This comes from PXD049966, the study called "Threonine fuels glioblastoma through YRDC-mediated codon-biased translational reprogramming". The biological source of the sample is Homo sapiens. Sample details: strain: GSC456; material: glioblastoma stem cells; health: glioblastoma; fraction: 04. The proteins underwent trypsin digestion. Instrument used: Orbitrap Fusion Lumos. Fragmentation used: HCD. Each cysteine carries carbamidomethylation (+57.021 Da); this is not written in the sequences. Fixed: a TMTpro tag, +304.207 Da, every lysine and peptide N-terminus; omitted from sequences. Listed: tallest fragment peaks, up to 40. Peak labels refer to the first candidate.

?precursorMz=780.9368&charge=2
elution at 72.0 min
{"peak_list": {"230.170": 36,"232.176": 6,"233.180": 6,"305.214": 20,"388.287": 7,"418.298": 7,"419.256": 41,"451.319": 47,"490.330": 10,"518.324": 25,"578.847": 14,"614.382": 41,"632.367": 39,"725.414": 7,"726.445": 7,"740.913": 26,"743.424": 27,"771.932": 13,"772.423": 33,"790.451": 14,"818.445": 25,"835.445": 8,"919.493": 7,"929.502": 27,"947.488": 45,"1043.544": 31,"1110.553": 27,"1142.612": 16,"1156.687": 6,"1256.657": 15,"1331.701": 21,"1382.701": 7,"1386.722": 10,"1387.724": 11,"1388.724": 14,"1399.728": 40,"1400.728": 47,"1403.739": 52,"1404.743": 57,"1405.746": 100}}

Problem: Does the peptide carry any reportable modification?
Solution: No modifications to list.

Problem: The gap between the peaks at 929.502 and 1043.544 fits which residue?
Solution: The spacing of 114.042 matches asparagine (N), whose residue mass is 114.043.

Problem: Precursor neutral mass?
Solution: 1559.859 Da; that is (m/z − 1.00728) times 2.

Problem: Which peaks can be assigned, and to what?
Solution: 451.319 y1 | 614.382 y2 | 743.424 y3 | 929.502 y4 | 1043.544 y5 | 1142.612 y6 | 419.256 b1 | 518.324 b2 | 632.367 b3 | 818.445 b4 | 947.488 b5 | 1110.553 b6 | 725.414 y3-H2O | 490.330 a2 | 790.451 a4 | 919.493 a5 | 771.932 p-H2O 2+ | 772.423 p-NH3 2+ | 305.214 cleaved tag

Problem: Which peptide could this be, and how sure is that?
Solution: NVNWEYK - confident

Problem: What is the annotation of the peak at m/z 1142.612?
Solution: m/z 1142.612 is y6: the last 6 residues (VNWEYK), charge 1+.